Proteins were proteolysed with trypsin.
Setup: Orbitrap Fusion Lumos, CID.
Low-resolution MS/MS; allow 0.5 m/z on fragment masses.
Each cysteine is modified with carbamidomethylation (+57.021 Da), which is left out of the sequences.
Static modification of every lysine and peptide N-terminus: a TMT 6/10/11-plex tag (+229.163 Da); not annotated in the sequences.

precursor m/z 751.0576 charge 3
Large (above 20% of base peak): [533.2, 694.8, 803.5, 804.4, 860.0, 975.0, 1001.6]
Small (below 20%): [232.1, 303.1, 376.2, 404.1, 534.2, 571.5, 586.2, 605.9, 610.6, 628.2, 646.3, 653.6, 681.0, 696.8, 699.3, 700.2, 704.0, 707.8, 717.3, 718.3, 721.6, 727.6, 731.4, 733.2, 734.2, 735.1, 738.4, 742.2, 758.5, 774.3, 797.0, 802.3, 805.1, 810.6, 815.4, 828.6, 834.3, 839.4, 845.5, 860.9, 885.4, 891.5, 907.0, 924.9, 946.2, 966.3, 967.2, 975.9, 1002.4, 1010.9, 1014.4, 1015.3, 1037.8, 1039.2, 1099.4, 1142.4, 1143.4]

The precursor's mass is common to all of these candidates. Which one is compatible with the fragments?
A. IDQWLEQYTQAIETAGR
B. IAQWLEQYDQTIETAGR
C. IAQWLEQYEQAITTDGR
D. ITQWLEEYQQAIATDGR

Answer: A
b and y ions matched to peaks: 12 for A, 5 for B, 2 for C and 2 for D.

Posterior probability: 0.99
Annotation: 803.5: b(11)²⁺ | 1001.6: b(15)-H2O²⁺ | 860.0: b(12)²⁺ | 694.8: b(9)-H2O²⁺ | 533.2: y(5) | 975.0: b(14)²⁺ | 404.1: y(4) | 653.6: b(8)²⁺ | 845.5: y(8) | 646.3: y(6) | 704.0: b(9)²⁺ | 717.3: y(7) | 924.9: b(13)²⁺ | 1014.4: b(6) | 1010.9: b(15)²⁺ | 699.3: y(7)-H2O | 628.2: y(6)-H2O | 885.4: b(5) | 718.3: y(7)+i | 303.1: y(3) | 1015.3: b(6)+i | 232.1: y(2) | 700.2: y(7)-H2O+i | 534.2: y(5)+i | 586.2: b(3)